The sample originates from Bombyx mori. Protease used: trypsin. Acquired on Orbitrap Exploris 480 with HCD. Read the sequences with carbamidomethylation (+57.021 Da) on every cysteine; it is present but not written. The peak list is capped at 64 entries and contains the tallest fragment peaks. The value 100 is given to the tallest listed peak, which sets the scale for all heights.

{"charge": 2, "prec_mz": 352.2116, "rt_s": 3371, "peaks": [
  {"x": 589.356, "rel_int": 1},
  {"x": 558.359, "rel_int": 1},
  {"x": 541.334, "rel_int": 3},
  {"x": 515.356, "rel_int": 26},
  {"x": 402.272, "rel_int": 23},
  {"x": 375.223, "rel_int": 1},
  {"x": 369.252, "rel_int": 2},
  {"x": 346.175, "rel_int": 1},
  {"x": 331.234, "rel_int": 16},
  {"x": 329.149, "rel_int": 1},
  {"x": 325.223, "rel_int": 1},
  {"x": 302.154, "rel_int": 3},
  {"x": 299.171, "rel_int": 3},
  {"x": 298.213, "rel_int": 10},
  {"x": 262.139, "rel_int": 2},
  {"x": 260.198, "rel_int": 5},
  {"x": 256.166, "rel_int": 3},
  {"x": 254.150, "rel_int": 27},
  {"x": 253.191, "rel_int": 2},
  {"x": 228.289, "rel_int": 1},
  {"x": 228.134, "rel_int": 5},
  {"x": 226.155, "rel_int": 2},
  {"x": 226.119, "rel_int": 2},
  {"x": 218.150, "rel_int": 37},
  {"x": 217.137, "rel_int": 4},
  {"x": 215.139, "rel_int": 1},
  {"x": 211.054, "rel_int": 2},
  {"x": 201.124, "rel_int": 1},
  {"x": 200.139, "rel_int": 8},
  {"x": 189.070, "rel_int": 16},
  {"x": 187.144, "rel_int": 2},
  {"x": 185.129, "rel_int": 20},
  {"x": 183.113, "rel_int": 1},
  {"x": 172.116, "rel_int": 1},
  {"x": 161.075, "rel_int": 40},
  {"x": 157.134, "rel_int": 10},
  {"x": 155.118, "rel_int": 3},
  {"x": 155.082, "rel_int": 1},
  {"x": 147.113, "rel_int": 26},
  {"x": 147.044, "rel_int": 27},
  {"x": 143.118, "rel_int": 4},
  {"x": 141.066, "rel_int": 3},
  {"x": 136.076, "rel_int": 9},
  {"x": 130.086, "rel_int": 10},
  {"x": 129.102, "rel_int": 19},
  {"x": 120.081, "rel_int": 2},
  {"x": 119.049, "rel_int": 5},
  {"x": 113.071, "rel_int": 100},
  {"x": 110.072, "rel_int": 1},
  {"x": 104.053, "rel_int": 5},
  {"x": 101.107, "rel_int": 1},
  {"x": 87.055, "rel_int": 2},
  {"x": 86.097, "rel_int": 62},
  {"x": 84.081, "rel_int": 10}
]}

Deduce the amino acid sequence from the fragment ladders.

In neutral form, the 2+ precursor at m/z 352.2116 has a mass of 702.409 Da.

y series (read from the C-terminus; start 19.018, water plus a proton):
y1 147.113: +128.095 = K
y2 218.150: +71.037 = A
y3 331.234: +113.084 = L/I
y4 402.272: +71.038 = A
y5 515.356: +113.084 = L/I
Last y -> MH+ (whole peptide): 188.06 = a gap, perhaps G + M, or S + T

The b ladder begins at 1.007 (a proton) and is read from the N-terminus:
b2 189.070: +188.063 = a gap, perhaps G + M, or S + T
b3 302.154: +113.084 = L/I

These singly charged ions give only part of the sequence: (188.063 Da)LALAK. Any L could be I.

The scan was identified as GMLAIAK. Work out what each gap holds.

Gap 188.063 -> GM (188.062)
Peptide mass: 702.410 Da (calculated).

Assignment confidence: 0.99
Annotated peaks: 147.113: y1, 218.150: y2, 331.234: y3, 402.272: y4, 515.356: y5, 189.070: b2, 302.154: b3, 129.102: y1-H2O, 130.086: y1-NH3, 200.139: y2-H2O, 201.124: y2-NH3, 161.075: a2, 157.134: internal LA-CO, 185.129: internal LA, 256.166: internal AIA, 298.213: internal LAI, 369.252: internal LAIA, 84.081: imm. K-NH3, 86.097: imm. L/I, 101.107: imm. K, 104.053: imm. M